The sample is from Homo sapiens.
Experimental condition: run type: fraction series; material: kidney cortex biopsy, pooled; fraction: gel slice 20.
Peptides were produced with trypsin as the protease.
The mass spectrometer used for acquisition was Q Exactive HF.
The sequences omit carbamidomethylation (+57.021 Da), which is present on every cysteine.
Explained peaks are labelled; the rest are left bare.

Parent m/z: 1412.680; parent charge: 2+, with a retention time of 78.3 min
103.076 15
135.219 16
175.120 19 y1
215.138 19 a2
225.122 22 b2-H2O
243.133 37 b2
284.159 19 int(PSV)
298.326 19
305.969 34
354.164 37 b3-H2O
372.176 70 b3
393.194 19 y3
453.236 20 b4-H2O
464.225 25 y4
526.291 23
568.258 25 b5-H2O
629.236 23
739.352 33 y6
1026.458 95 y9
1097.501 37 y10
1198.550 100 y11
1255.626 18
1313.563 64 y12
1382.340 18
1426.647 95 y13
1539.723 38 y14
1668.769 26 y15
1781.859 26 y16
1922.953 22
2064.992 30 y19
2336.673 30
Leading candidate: EIEVDSSPSVLEILDTAGTEQFASMR - confident
Monoisotopic mass: 2823.3484 Da | Intensity explained: 80% | Backbone bonds with an ion: 15 of 25 | Measured neutral mass: 2823.345 Da